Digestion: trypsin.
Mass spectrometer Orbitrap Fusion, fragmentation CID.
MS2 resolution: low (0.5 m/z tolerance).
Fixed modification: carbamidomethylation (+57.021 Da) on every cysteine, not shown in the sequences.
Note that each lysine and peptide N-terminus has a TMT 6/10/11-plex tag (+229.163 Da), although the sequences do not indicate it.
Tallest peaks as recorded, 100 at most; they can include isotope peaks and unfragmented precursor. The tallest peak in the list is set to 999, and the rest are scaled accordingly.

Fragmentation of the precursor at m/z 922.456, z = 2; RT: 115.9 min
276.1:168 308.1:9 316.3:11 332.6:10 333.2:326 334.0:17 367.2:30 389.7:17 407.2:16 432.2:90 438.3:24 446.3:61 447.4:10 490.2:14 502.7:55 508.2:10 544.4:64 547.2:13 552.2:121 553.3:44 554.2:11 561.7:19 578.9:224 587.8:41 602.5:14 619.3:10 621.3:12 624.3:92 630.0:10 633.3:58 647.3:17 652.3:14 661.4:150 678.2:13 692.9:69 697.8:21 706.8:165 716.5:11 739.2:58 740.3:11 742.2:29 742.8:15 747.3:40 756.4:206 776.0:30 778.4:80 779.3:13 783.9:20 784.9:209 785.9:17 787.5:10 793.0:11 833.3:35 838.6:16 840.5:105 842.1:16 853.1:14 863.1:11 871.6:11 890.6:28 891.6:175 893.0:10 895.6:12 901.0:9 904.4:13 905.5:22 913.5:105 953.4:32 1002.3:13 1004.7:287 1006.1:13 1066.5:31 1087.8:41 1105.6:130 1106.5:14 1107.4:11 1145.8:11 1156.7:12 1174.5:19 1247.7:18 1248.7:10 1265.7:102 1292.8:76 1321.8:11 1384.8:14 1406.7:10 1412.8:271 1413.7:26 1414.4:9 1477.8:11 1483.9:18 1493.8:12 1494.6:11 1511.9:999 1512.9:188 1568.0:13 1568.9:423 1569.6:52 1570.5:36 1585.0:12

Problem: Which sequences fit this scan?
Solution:
  HANPELLTCFVGPC (secure)

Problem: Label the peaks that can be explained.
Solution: y2 at 276.1, y3 at 333.2, y4 at 432.2, y6 at 739.2, y7 at 840.5, y8 at 953.4, y9 at 1066.5, y11 at 1292.8, b1 at 367.2, b2 at 438.3, b3 at 552.2, b5 at 778.4, b6 at 891.6, b7 at 1004.7, b8 at 1105.6, b9 at 1265.7, b10 at 1412.8, b11 at 1511.9, b11²⁺ at 756.4, b12 at 1568.9, b12²⁺ at 784.9, b8-H2O at 1087.8, prec-H2O²⁺ at 913.5, b3 13C at 553.3, y6 13C at 740.3, b5 13C at 779.3, b8 13C at 1106.5, b10 13C at 1413.7, b11 13C at 1512.9

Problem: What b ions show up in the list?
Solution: b1, b2, b3, b5, b6, b7, b8, b9, b10, b11 and b12.

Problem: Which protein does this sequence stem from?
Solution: Fe-hydrogenase (PAPYR_6388, A0ABQ8UFD4), residues 352 to 365 (other genes whose proteins hold it: 1).

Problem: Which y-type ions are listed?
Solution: y2, y3, y4, y6, y7, y8, y9 and y11.

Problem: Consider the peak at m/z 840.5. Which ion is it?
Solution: The ion observed at m/z 840.5 is y7. It represents the last 7 residues (TCFVGPC), charge 1+.